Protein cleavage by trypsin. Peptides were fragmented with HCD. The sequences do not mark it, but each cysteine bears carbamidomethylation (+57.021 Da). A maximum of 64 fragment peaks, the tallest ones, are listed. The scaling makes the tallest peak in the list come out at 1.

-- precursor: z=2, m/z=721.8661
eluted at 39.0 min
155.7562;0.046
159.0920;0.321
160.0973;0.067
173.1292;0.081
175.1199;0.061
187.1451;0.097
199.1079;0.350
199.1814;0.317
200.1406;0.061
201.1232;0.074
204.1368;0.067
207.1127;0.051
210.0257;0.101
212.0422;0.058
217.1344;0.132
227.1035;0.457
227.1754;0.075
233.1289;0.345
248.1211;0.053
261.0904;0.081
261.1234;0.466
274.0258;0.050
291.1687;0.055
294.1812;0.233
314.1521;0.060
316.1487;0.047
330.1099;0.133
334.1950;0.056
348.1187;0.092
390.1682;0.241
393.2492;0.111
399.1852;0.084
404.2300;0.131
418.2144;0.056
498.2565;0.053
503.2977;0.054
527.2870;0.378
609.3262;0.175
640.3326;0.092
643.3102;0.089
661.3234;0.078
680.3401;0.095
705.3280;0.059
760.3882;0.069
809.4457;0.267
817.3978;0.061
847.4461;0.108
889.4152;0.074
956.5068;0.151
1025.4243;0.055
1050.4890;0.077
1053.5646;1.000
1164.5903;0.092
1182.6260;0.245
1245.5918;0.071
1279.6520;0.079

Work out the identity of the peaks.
{"internal-SI-CO": 173.1292, "internal-PE-CO": 199.1079, "internal-SI": 201.1232, "internal-PE": 227.1035, "a2": 233.1289, "b2": 261.1234, "y2": 294.1812, "internal-SEV": 316.1487, "b3": 390.1682, "y3": 393.2492, "y9²⁺": 527.2870, "y5": 609.3262, "y11²⁺": 640.3326, "internal-PFSISE": 661.3234, "y7": 809.4457, "y8": 956.5068, "b9": 1050.4890, "y9": 1053.5646, "y10-H2O": 1164.5903, "y10": 1182.6260, "y11": 1279.6520}

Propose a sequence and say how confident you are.
YPEPFSISEVFK
Assignment confidence: 99%

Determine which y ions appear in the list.
y2, y3, y5, y7, y8, y9, y10 and y11.